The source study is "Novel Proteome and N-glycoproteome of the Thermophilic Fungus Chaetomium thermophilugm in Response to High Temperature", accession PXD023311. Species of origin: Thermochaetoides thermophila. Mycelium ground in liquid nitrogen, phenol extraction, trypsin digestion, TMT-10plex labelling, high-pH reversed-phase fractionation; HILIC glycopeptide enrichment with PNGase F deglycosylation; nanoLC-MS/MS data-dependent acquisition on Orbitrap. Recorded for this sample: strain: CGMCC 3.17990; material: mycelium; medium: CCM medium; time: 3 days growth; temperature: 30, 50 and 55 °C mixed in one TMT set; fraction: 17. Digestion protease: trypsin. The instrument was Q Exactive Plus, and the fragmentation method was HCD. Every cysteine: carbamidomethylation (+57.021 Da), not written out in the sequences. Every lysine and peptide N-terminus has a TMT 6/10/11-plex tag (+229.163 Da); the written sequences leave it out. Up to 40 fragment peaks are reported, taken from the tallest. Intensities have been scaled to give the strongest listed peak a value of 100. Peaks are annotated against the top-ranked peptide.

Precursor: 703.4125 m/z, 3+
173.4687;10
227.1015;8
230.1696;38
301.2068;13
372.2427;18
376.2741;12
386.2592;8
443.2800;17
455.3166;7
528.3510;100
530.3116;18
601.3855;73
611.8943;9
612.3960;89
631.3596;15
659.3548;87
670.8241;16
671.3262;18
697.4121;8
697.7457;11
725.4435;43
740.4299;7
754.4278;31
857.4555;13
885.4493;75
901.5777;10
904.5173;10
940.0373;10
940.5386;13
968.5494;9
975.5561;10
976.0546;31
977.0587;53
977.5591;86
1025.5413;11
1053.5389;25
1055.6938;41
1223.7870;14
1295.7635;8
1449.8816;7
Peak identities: int. EP 227.1015, intact tag 230.1696, b1 301.2068, b2 372.2427, y1 376.2741, b3 443.2800, int. PK 455.3166, y5 2+ 528.3510, b4 530.3116, y3 601.3855, y7 2+ 612.3960, a5 631.3596, b5 659.3548, parent-H2O 3+ 697.4121, parent-H2O 3+ isotope 697.7457, y9 2+ 725.4435, b11 2+ 754.4278, a7 857.4555, b7 885.4493, y13 2+ 904.5173, a9 1025.5413, b9 1053.5389, y5 1055.6938, y7 1223.7870, y9 1449.8816
Top hit: AAASEPEPAPKPQK - very strong
Formula: C86[13C]12H161N20[15N]3O27; Calculated monoisotopic mass: 2107.2246 Da; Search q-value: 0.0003; Source protein: Signal recognition particle subunit SRP68 (CTHT_0033730, G0S5V2); Position in protein: 607-620; Stretches of unproven order: P6-E7, P8-A9, P10-K11, P12-Q13